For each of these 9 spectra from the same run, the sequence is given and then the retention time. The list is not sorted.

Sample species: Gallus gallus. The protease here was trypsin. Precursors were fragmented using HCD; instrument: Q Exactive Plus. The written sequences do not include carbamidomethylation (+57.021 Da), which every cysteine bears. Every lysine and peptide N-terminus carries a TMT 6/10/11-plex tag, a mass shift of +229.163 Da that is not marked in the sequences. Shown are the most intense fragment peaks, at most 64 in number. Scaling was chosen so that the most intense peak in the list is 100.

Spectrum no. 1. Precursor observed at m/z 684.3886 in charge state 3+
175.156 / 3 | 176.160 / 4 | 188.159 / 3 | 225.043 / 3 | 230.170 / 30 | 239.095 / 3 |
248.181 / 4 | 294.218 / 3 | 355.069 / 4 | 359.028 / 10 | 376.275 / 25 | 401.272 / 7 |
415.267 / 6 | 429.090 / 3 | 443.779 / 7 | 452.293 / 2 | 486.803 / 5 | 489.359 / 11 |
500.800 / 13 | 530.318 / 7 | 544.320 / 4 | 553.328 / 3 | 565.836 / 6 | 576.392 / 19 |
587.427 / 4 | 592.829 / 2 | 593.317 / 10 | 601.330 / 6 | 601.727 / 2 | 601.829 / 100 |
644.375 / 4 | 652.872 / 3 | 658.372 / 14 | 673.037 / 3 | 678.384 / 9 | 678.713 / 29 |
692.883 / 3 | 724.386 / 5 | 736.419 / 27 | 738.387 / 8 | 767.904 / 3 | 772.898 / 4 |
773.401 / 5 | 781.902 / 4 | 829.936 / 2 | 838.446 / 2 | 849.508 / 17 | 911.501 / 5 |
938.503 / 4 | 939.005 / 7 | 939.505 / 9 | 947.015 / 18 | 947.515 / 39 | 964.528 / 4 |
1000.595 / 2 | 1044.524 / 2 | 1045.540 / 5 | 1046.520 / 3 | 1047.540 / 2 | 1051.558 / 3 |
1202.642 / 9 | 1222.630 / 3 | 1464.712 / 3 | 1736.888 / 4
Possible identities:
1) KNQGNSDICSLK [confident, 99%]
Interpreted peaks:
376.28 → y1
489.36 → y2
576.39 → y3
736.42 → y4
849.51 → y5
964.53 → y6
1051.56 → y7
1222.63 → y9
587.43 → b1
294.22 → b1++
415.27 → b3++
443.78 → b4++
1000.60 → b5
500.80 → b5++
544.32 → b6++
1202.64 → b7
601.83 → b7++
658.37 → b8++
738.39 → b9++
781.90 → b10++
838.45 → b11++
947.52 → y6-NH3
592.83 → b7-H2O++
593.32 → b7-NH3++
772.90 → b10-H2O++
829.94 → b11-NH3++
678.38 → precursor-H2O+++
678.71 → precursor-NH3+++
230.17 → tag ion
773.40 → b10-H2O++ 13C
Elution time: 15.4 minutes

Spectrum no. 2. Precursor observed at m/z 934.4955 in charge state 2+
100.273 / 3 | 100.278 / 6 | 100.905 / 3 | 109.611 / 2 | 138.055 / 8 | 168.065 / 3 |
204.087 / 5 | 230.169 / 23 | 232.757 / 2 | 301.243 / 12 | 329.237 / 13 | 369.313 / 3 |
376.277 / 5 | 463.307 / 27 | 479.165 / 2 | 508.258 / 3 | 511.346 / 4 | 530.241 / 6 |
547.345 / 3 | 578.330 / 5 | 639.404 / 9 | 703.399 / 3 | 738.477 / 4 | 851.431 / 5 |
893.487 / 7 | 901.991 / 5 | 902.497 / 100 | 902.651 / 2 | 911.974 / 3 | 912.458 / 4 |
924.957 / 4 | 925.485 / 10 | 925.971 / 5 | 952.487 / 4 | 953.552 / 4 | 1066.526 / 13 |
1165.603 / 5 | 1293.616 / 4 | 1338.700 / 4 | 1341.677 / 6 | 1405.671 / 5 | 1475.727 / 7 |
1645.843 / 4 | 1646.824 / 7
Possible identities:
1) VM[Oxidation]VQVNTSGEDSK [confident, 99%]
Interpreted peaks:
376.28 → y1
463.31 → y2
578.33 → y3
851.43 → y6
952.49 → y7
1066.53 → y8
1165.60 → y9
329.24 → b1
703.40 → b4
1405.67 → b11
511.35 → b3-CH4SO
639.40 → b4-CH4SO
1341.68 → b11-CH4SO
301.24 → a1
547.35 → a3
902.50 → precursor-CH4SO++
925.49 → precursor-H2O++
925.97 → precursor-NH3++
230.17 → tag ion
Elution time: 17.2 minutes

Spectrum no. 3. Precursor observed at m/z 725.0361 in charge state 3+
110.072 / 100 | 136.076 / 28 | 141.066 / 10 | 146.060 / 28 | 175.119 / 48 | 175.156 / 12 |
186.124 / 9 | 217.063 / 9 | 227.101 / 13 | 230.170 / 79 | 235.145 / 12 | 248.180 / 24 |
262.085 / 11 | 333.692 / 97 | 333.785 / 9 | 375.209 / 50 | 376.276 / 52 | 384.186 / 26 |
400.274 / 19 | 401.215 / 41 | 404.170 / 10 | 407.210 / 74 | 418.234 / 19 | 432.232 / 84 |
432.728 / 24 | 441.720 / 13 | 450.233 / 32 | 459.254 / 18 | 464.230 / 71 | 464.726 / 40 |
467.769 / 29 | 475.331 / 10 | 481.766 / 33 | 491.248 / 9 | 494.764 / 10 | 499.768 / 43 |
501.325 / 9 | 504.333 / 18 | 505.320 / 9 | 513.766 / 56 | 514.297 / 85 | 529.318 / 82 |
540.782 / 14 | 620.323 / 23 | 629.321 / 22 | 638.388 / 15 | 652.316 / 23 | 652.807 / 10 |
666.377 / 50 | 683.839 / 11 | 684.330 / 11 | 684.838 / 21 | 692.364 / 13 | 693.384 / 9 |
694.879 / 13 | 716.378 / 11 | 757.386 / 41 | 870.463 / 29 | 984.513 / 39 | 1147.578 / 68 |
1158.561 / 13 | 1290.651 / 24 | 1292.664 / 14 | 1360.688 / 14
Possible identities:
1) AVEHM[Oxidation]NVYNIQDIPER [confident, 99%]
Interpreted peaks:
175.12 → y1
401.22 → y3
514.30 → y4
629.32 → y5
757.39 → y6
870.46 → y7
984.51 → y8
1147.58 → y9
1360.69 → y11
400.27 → b2
529.32 → b3
666.38 → b4
333.69 → b4++
407.21 → b5++
464.23 → b6++
513.77 → b7++
652.32 → b9++
384.19 → y3-NH3
501.33 → a3
227.10 → int(PE)
262.09 → int(M[Oxidation]N)
110.07 → immonium H
136.08 → immonium Y
230.17 → tag ion
Elution time: 18.1 minutes

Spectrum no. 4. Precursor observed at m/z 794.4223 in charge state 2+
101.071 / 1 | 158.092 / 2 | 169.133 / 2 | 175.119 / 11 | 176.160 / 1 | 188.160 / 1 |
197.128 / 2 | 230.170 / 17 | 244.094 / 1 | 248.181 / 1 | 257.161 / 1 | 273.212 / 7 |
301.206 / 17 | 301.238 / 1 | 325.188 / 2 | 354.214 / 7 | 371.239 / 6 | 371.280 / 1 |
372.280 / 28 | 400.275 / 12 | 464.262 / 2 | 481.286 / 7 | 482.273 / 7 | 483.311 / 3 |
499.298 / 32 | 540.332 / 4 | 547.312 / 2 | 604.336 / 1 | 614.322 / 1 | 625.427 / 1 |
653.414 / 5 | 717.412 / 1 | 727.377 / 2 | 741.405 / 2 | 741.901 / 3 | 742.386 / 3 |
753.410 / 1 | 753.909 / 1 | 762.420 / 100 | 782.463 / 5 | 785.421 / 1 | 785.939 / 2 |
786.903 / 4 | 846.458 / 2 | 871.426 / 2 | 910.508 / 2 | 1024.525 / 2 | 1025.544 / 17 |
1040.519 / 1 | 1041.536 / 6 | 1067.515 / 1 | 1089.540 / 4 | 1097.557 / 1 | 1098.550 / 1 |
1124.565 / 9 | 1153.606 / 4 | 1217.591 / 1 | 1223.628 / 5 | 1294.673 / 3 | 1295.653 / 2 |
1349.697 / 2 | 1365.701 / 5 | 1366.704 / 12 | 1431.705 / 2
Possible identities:
1) AVM[Oxidation]GLEQDQPVR [confident, 99%]
Interpreted peaks:
175.12 → y1
371.24 → y3
499.30 → y4
614.32 → y5
742.39 → y6
871.43 → y7
1041.54 → y9
301.21 → b1
400.28 → b2
547.31 → b3
604.34 → b4
717.41 → b5
846.46 → b6
1089.54 → b8
1217.59 → b9
158.09 → y1-NH3
257.16 → y2-NH3
354.21 → y3-NH3
481.29 → y4-H2O
482.27 → y4-NH3
1124.57 → y10-CH4SO
1223.63 → y11-CH4SO
483.31 → b3-CH4SO
540.33 → b4-CH4SO
653.41 → b5-CH4SO
782.46 → b6-CH4SO
1025.54 → b8-CH4SO
1153.61 → b9-CH4SO
273.21 → a1
372.28 → a2
762.42 → precursor-CH4SO++
785.42 → precursor-H2O++
325.19 → int(QPV)
101.07 → immonium Q
230.17 → tag ion
Elution time: 16.1 minutes

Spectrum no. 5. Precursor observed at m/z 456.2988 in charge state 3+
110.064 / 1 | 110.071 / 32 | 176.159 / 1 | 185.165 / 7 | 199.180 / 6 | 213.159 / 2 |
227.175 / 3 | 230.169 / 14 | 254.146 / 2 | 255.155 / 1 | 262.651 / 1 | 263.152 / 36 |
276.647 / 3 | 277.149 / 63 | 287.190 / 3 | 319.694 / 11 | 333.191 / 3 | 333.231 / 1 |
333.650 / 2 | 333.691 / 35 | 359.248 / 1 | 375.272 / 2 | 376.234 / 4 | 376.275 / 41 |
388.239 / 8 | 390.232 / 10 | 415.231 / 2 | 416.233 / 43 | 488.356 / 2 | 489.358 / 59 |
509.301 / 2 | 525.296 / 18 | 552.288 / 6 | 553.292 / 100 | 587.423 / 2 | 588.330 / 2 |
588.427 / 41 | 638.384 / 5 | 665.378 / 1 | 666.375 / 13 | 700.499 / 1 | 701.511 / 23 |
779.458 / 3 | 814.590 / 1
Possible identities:
1) GEHLLVLK [confident, 99%]
Interpreted peaks:
376.28 → y1
489.36 → y2
588.43 → y3
701.51 → y4
814.59 → y5
287.19 → b1
416.23 → b2
553.29 → b3
277.15 → b3++
666.38 → b4
333.69 → b4++
779.46 → b5
390.23 → b5++
359.25 → y1-NH3
388.24 → a2
525.30 → a3
638.38 → a4
185.17 → int(LV-CO)
199.18 → int(LL-CO)
213.16 → int(LV)
227.18 → int(LL)
110.07 → immonium H
230.17 → tag ion
Elution time: 21.9 minutes

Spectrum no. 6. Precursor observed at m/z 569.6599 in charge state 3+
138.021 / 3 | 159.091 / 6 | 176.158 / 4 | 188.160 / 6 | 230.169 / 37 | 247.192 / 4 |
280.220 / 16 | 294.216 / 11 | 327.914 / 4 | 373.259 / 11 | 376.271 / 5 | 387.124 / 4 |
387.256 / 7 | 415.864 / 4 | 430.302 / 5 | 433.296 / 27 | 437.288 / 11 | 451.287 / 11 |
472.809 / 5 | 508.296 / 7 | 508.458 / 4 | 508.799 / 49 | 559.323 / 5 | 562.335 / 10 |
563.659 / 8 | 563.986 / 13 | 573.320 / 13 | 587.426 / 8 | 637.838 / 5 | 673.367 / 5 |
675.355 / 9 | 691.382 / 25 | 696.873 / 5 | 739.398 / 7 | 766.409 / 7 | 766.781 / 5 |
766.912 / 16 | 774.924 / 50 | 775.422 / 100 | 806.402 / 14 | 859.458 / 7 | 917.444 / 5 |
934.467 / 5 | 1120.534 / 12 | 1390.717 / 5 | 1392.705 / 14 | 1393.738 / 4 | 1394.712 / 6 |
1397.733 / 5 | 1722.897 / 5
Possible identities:
1) KWQDEEGK [confident, 99%]
Interpreted peaks:
376.27 → y1
433.30 → y2
562.34 → y3
691.38 → y4
806.40 → y5
934.47 → y6
1120.53 → y7
587.43 → b1
294.22 → b1++
387.26 → b2++
451.29 → b3++
508.80 → b4++
573.32 → b5++
637.84 → b6++
673.37 → y4-H2O
917.44 → y6-NH3
563.66 → precursor-H2O+++
563.99 → precursor-NH3+++
159.09 → immonium W
230.17 → tag ion
Elution time: 14.2 minutes

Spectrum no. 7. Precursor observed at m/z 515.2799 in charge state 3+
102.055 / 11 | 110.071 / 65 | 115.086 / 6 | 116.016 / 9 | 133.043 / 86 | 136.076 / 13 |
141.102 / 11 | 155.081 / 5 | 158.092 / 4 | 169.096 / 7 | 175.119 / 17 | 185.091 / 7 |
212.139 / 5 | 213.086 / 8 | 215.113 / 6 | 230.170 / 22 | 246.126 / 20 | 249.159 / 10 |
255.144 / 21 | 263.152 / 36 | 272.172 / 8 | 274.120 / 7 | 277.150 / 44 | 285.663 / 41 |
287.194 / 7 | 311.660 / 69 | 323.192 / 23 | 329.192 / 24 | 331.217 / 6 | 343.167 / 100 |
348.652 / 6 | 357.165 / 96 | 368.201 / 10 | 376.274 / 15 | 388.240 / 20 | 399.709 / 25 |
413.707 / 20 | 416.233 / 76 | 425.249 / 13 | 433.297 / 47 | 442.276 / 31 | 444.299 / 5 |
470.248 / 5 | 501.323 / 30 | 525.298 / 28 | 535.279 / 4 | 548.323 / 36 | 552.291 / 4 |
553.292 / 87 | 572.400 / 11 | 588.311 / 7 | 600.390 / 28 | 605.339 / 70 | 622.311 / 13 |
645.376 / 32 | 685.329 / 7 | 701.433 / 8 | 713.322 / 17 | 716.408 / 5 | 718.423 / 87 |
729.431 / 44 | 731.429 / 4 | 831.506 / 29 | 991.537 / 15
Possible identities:
1) GEHCILYLGPR [confident, 99%]
Interpreted peaks:
175.12 → y1
272.17 → y2
329.19 → y3
442.28 → y4
605.34 → y5
718.42 → y6
831.51 → y7
991.54 → y8
287.19 → b1
416.23 → b2
553.29 → b3
277.15 → b3++
713.32 → b4
357.17 → b4++
413.71 → b5++
470.25 → b6++
158.09 → y1-NH3
255.14 → y2-NH3
425.25 → y4-NH3
588.31 → y5-NH3
535.28 → b3-H2O
388.24 → a2
525.30 → a3
685.33 → a4
155.08 → int(GP)
246.13 → int(CI-CO)
274.12 → int(CI)
102.06 → immonium E
110.07 → immonium H
133.04 → immonium C(cam)
136.08 → immonium Y
230.17 → tag ion
Probably mixed in: TLGVEPAPDGK (3+), giving y1 376.27, y2 433.30, b2 444.30, b3 501.32, y3 548.32, b4 600.39, y4 645.38, y5 716.41, b5 729.43
Elution time: 19.7 minutes

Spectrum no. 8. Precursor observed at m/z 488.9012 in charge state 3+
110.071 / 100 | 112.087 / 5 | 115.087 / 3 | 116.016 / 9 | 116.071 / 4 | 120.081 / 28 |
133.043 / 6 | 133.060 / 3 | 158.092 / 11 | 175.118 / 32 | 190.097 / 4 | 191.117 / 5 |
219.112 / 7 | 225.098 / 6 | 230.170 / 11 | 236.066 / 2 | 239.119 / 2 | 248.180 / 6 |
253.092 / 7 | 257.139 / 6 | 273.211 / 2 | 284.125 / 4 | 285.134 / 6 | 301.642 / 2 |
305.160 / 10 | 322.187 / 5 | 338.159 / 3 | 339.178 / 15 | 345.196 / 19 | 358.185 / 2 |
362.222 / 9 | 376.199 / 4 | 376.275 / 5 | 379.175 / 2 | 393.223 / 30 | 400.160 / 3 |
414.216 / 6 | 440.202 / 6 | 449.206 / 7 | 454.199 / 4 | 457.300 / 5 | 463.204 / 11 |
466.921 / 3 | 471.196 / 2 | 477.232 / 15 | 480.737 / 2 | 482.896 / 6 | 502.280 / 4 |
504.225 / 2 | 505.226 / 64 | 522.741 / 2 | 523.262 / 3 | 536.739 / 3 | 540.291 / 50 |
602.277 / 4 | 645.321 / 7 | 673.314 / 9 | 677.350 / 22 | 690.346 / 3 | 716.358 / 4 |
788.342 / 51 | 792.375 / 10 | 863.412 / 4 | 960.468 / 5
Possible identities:
1) DCPADHFAFR [confident, 99%]
Interpreted peaks:
175.12 → y1
322.19 → y2
393.22 → y3
540.29 → y4
677.35 → y5
339.18 → y5++
792.38 → y6
863.41 → y7
960.47 → y8
480.74 → y8++
345.20 → b1
505.23 → b2
602.28 → b3
673.31 → b4
788.34 → b5
463.20 → b6++
536.74 → b7++
158.09 → y1-NH3
305.16 → y2-NH3
376.20 → y3-NH3
523.26 → y4-NH3
454.20 → b6-H2O++
477.23 → a2
645.32 → a4
482.90 → precursor-H2O+++
191.12 → int(FA-CO)
219.11 → int(FA)
225.10 → int(DH-CO)
253.09 → int(DH)
257.14 → int(HF-CO)
284.13 → int(PAD)
285.13 → int(HF)
400.16 → int(DHF)
471.20 → int(ADHF)
110.07 → immonium H
112.09 → immonium R-NH3
120.08 → immonium F
133.04 → immonium C(cam)
230.17 → tag ion
Elution time: 17.0 minutes

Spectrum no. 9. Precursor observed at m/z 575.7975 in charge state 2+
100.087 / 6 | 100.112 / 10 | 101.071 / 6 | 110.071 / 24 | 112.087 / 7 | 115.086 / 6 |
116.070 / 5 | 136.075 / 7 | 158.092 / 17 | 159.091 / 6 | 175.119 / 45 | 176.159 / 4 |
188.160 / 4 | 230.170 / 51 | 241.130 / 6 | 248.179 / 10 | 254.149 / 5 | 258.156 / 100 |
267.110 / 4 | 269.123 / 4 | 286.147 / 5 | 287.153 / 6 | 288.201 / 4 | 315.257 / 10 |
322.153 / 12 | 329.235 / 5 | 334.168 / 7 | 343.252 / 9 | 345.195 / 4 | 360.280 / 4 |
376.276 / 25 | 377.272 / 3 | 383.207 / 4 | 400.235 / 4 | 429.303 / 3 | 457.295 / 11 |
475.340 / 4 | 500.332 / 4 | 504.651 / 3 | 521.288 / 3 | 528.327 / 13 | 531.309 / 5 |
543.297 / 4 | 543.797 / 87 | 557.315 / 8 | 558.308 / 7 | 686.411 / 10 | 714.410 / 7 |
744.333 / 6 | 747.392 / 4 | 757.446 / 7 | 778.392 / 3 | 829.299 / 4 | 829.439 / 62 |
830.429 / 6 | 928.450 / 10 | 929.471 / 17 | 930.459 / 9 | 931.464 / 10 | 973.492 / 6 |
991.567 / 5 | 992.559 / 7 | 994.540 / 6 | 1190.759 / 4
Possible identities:
1) INAWDM[Oxidation]R [confident, 98%]
Interpreted peaks:
175.12 → y1
322.15 → y2
343.25 → b1
457.30 → b2
528.33 → b3
714.41 → b4
829.44 → b5
158.09 → y1-NH3
258.16 → y2-CH4SO
315.26 → a1
429.30 → a2
500.33 → a3
686.41 → a4
543.80 → precursor-CH4SO++
112.09 → immonium R-NH3
159.09 → immonium W
230.17 → tag ion
Elution time: 17.9 minutes